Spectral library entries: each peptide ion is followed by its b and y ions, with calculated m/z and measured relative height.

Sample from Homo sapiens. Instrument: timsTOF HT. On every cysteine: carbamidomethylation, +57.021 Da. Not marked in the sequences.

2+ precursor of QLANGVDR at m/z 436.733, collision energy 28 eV
pic 242.150 / 2.5 [b2+] | pic 290.146 / 9.8 [y2+] | pic 313.187 / 4.3 [b3+]
pic 389.214 / 10.2 [y3+] | pic 427.230 / 3.0 [b4+] | pic 446.236 / 33.2 [y4+]
pic 560.279 / 25.3 [y5+] | pic 583.320 / 2.9 [b6+] | pic 631.316 / 100.0 [y6+]
pic 698.347 / 1.5 [b7+] | pic 744.400 / 13.0 [y7+]

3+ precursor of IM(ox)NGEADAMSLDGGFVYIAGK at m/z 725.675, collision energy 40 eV
pic 204.134 / 44.3 [y2+] | pic 261.127 / 39.7 [b2+] | pic 275.171 / 47.7 [y3+]
pic 375.170 / 25.6 [b3+] | pic 388.255 / 18.7 [y4+] | pic 399.231 / 30.2 [y7++]
pic 432.191 / 26.3 [b4+] | pic 551.319 / 40.1 [y5+] | pic 561.234 / 42.4 [b5+]
pic 632.271 / 19.8 [b6+] | pic 650.387 / 42.4 [y6+] | pic 747.298 / 59.2 [b7+]
pic 797.456 / 29.0 [y7+] | pic 818.335 / 16.8 [b8+] | pic 854.477 / 39.7 [y8+]
pic 911.499 / 43.1 [y9+] | pic 949.375 / 20.6 [b9+] | pic 1026.526 / 100.0 [y10+]
pic 1036.407 / 22.9 [b10+] | pic 1139.609 / 28.2 [y11+] | pic 1149.491 / 28.2 [b11+]
pic 1226.642 / 42.0 [y12+] | pic 1357.682 / 17.6 [y13+] | pic 1428.719 / 12.6 [y14+]

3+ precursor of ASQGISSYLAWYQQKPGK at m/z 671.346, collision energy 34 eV
pic 287.135 / 24.8 [b3+] | pic 301.187 / 42.4 [y3+] | pic 344.156 / 42.4 [b4+]
pic 429.282 / 56.0 [y4+] | pic 553.293 / 53.6 [y9++] | pic 557.341 / 55.2 [y5+]
pic 609.835 / 92.8 [y10++] | pic 685.399 / 44.0 [y6+] | pic 691.367 / 43.2 [y11++]
pic 734.883 / 55.2 [y12++] | pic 778.399 / 72.0 [y13++] | pic 794.368 / 23.2 [b8+]
pic 834.941 / 100.0 [y14++] | pic 848.462 / 41.6 [y7+] | pic 863.452 / 46.4 [y15++]
pic 927.481 / 52.0 [y16++] | pic 978.489 / 28.0 [b10+] | pic 1034.542 / 48.0 [y8+]
pic 1105.579 / 55.2 [y9+] | pic 1668.874 / 28.0 [y14+]

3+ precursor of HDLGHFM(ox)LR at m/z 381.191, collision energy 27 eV
pic 253.093 / 63.2 [b2+] | pic 288.203 / 39.2 [y2+] | pic 360.187 / 100.0 [y5++]
pic 423.199 / 52.0 [b4+] | pic 560.258 / 52.8 [b5+] | pic 582.307 / 48.0 [y4+]
pic 776.387 / 34.4 [y6+]

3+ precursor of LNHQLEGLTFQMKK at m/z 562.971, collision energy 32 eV
pic 275.208 / 22.5 [y2+] | pic 365.193 / 30.4 [b3+] | pic 391.715 / 39.1 [y6++]
pic 406.248 / 50.9 [y3+] | pic 448.257 / 33.2 [y7++] | pic 453.246 / 23.5 [b8++]
pic 476.768 / 19.4 [y8++] | pic 493.252 / 54.3 [b4+] | pic 534.307 / 27.3 [y4+]
pic 597.831 / 34.6 [y10++] | pic 606.336 / 25.3 [b5+] | pic 681.375 / 19.4 [y5+]
pic 730.390 / 23.5 [y12++] | pic 735.378 / 19.4 [b6+] | pic 782.423 / 100.0 [y6+]
pic 792.400 / 40.1 [b7+] | pic 895.507 / 39.8 [y7+] | pic 952.528 / 28.0 [y8+]
pic 1006.532 / 13.1 [b9+] | pic 1081.571 / 15.6 [y9+] | pic 1194.655 / 15.6 [y10+]
pic 1412.699 / 21.1 [b12+]

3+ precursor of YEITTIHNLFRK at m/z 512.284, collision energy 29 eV
pic 293.113 / 88.8 [b2+] | pic 303.214 / 23.1 [y2+] | pic 407.738 / 47.3 [y6++]
pic 450.282 / 54.4 [y3+] | pic 464.280 / 53.3 [y7++] | pic 514.804 / 100.0 [y8++]
pic 563.366 / 63.3 [y4+] | pic 565.327 / 97.0 [y9++] | pic 621.870 / 55.6 [y10++]
pic 677.409 / 76.3 [y5+] | pic 686.391 / 61.5 [y11++] | pic 814.468 / 49.7 [y6+]
pic 927.552 / 70.4 [y7+] | pic 1028.600 / 33.7 [y8+] | pic 1129.648 / 21.3 [y9+]

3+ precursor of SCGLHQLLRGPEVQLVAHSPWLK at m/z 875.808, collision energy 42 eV
pic 248.070 / 40.0 [b2+] | pic 305.091 / 67.3 [b3+] | pic 418.175 / 40.0 [b4+]
pic 446.276 / 26.4 [y3+] | pic 543.329 / 58.2 [y4+] | pic 555.234 / 40.0 [b5+]
pic 630.361 / 37.3 [y5+] | pic 639.372 / 64.6 [y11++] | pic 674.843 / 54.5 [b12++]
pic 683.293 / 47.3 [b6+] | pic 724.377 / 53.6 [b13++] | pic 767.420 / 100.0 [y6+]
pic 780.930 / 64.6 [y14++] | pic 788.407 / 68.2 [b14++] | pic 796.377 / 37.3 [b7+]
pic 838.457 / 50.0 [y7+] | pic 844.949 / 33.6 [b15++] | pic 894.483 / 70.9 [b16++]
pic 909.461 / 33.6 [b8+] | pic 915.523 / 50.9 [y16++] | pic 937.525 / 52.7 [y8+]
pic 972.065 / 66.4 [y17++] | pic 998.531 / 30.0 [b18++] | pic 1036.094 / 60.0 [y18++]
pic 1042.047 / 67.3 [b19++] | pic 1050.609 / 38.2 [y9+] | pic 1104.624 / 52.7 [y19++]
pic 1178.668 / 39.1 [y10+] | pic 1183.613 / 58.2 [b21++] | pic 1189.676 / 39.1 [y21++]
pic 1240.155 / 37.3 [b22++] | pic 1269.692 / 43.6 [y22++]

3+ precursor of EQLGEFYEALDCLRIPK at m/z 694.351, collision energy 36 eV
pic 244.166 / 45.0 [y2+] | pic 258.108 / 45.8 [b2+] | pic 507.792 / 85.0 [y8++]
pic 513.351 / 35.8 [y4+] | pic 557.257 / 33.3 [b5+] | pic 607.832 / 40.0 [y10++]
pic 626.435 / 32.5 [y5+] | pic 689.363 / 52.5 [y11++] | pic 762.898 / 42.5 [y12++]
pic 786.465 / 27.5 [y6+] | pic 855.930 / 100.0 [y14++] | pic 901.492 / 32.5 [y7+]
pic 912.472 / 58.3 [y15++] | pic 967.969 / 65.0 [b16++] | pic 1014.576 / 64.2 [y8+]
pic 1085.614 / 63.3 [y9+] | pic 1180.552 / 24.2 [b10+] | pic 1214.656 / 45.0 [y10+]

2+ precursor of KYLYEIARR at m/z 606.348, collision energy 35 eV
pic 292.166 / 35.0 [b2+] | pic 331.220 / 31.0 [y2+] | pic 402.257 / 18.0 [y3+]
pic 405.250 / 11.1 [b3+] | pic 515.341 / 85.0 [y4+] | pic 568.313 / 9.6 [b4+]
pic 644.384 / 100.0 [y5+] | pic 697.356 / 24.1 [b5+] | pic 807.447 / 45.3 [y6+]
pic 810.440 / 36.5 [b6+] | pic 881.477 / 13.8 [b7+] | pic 920.531 / 82.5 [y7+]
pic 1037.578 / 49.3 [b8+] | pic 1083.595 / 54.4 [y8+]